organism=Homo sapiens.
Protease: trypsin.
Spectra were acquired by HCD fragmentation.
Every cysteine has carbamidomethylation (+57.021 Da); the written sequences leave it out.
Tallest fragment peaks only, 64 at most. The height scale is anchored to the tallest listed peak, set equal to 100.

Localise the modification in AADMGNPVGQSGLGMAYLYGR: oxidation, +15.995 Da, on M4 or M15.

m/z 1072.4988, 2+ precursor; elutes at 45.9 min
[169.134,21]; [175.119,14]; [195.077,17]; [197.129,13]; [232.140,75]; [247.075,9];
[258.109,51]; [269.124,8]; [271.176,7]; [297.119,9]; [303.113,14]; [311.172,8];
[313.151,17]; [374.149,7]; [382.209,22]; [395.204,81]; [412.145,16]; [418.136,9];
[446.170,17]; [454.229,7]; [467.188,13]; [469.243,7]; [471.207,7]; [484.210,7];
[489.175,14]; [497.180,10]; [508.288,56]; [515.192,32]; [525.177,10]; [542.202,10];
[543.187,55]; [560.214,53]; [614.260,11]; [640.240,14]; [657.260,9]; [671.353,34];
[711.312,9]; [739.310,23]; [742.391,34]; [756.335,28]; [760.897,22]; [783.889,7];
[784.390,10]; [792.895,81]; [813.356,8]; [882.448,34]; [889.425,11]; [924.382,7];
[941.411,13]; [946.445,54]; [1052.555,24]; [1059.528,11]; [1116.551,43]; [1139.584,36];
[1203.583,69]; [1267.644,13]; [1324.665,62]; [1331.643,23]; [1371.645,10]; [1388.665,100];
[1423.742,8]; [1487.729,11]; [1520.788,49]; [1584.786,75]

Fits M15, not M4: y15 2+ at 792.895, y13 at 1388.665 and y15 at 1584.786. Modified at M15: AADMGNPVGQSGLGM[+15.9949]AYLYGR.

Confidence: 0.99
Assigned peaks: 1388.665 = y13 | 792.895 = y15 2+ | 395.204 = y3 | 1584.786 = y15 | 232.140 = y2 | 1203.583 = y11 | 1324.665 = y13-CH4SO | 508.288 = y4 | 543.187 = b6-NH3 | 946.445 = y8 | 560.214 = b6 | 258.109 = b3 | 1520.788 = y15-CH4SO | 1116.551 = y10 | 1139.584 = y11-CH4SO | 882.448 = y8-CH4SO | 742.391 = y6 | 671.353 = y5 | 756.335 = b8 | 1052.555 = y10-CH4SO | 739.310 = b8-NH3 | 1331.643 = y12 | 760.897 = y15-CH4SO 2+ | 382.209 = int PVGQ | 169.134 = int PV-CO | 446.170 = b5 | 303.113 = int MGN | 640.240 = b7-NH3 | 175.119 = y1 | 1267.644 = y12-CH4SO | 941.411 = b10 | 197.129 = int PV | 1059.528 = y9 | 889.425 = y7 | 1487.729 = y14 | 784.390 = y15-NH3 2+ | 1371.645 = y13-NH3 | 542.202 = b6-H2O | 657.260 = b7 | 247.075 = int DM | 418.136 = int DMGN | 269.124 = int GNP | 813.356 = b9 | 1423.742 = y14-CH4SO | 311.172 = int NPV | 469.243 = int PVGQS | 924.382 = b10-NH3 | 783.889 = y15-H2O 2+